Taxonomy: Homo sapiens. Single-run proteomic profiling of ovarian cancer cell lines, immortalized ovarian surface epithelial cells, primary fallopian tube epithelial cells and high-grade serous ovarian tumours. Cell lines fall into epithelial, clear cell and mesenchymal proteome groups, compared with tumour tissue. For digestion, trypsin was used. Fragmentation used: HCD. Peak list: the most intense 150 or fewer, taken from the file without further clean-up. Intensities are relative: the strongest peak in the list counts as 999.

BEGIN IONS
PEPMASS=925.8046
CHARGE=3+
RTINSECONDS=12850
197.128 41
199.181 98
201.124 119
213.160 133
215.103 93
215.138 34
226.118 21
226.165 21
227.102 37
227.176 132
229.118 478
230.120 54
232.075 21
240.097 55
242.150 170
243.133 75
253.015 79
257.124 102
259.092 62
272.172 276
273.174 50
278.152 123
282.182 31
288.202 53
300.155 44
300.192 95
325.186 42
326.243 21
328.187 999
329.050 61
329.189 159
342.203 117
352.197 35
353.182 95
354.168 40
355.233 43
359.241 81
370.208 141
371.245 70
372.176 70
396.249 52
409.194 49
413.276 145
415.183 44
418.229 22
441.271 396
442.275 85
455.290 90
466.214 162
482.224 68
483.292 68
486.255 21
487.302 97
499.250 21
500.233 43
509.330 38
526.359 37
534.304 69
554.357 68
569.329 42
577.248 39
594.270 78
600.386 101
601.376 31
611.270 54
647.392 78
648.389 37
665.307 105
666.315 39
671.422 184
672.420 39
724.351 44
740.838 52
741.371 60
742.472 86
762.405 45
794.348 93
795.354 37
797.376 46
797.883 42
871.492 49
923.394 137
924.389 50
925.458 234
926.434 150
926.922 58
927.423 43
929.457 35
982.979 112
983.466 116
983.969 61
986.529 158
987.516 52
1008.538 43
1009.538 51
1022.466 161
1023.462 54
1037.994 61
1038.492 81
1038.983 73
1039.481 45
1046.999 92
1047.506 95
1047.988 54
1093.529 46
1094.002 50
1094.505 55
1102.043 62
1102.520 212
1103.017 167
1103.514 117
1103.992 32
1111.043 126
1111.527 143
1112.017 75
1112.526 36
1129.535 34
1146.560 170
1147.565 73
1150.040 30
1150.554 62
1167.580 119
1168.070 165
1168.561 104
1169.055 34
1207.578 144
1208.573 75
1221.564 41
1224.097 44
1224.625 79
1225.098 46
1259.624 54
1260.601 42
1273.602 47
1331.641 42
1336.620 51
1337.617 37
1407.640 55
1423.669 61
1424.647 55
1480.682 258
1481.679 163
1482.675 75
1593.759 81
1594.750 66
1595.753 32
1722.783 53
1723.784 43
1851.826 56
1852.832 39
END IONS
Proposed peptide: IDVLLQQIEELGSEGKVEEAQGMMK at M+1
Confidence: 90%
Molecular formula: C118H200N30O42S2 | Calculated monoisotopic mass: 2773.3878 Da | Measured neutral mass: 2774.392 Da (M+1 peak) | Order not shown by the fragments: I1-D2, M24-K25
Labelled peaks: 199.18 (int LL-CO); 201.12 (a2); 213.16 (int VL); 215.10 (int DV); 215.14 (int IE-CO); 227.18 (int LL); 229.12 (b2); 230.12 (b2+i); 242.15 (int LQ); 243.13 (int IE); 257.12 (int QQ); 259.09 (int EE); 278.15 (y2); 300.16 (int ELG); 300.19 (a3); 326.24 (int VLL); 328.19 (b3); 329.19 (b3+i); 354.17 (int IEE-H2O); 355.23 (int LLQ); 370.21 (int LQQ); 372.18 (int IEE); 409.19 (y3); 413.28 (a4); 441.27 (b4); 442.28 (b4+i); 466.21 (y4); 483.29 (int LLQQ); 486.26 (int KVEE); 499.25 (int QQIE); 500.23 (int QIEE); 526.36 (a5); 554.36 (b5); 577.25 (y5-NH3); 594.27 (y5); 665.31 (y6); 666.32 (y6+i); 740.84 (y14^2); 794.35 (y7); 795.35 (y7+i); 797.38 (y15^2); 797.88 (y15^2+i); 923.39 (y8); 924.39 (y8+i); 982.98 (y18^2); 1022.47 (y9); 1023.46 (y9+i); 1037.99 (y19-H2O^2); 1038.49 (y19-H2O^2+i); 1047.00 (y19^2); 1047.51 (y19^2+i); 1102.04 (y20-H2O^2); 1102.52 (y20-NH3^2); 1103.02 (y20-NH3^2+i); 1103.51 (y20-NH3^2+2i); 1111.04 (y20^2); 1146.56 (b21-NH3^2); 1150.55 (y10); 1167.58 (y21^2); 1207.58 (y11); 1208.57 (y11+i); 1224.10 (y22^2); 1336.62 (y12); 1337.62 (y12+i); 1423.67 (y13); 1480.68 (y14); 1481.68 (y14+i); 1482.68 (y14+2i); 1593.76 (y15); 1594.75 (y15+i); 1595.75 (y15+2i); 1722.78 (y16); 1723.78 (y16+i); 1851.83 (y17); 1852.83 (y17+i)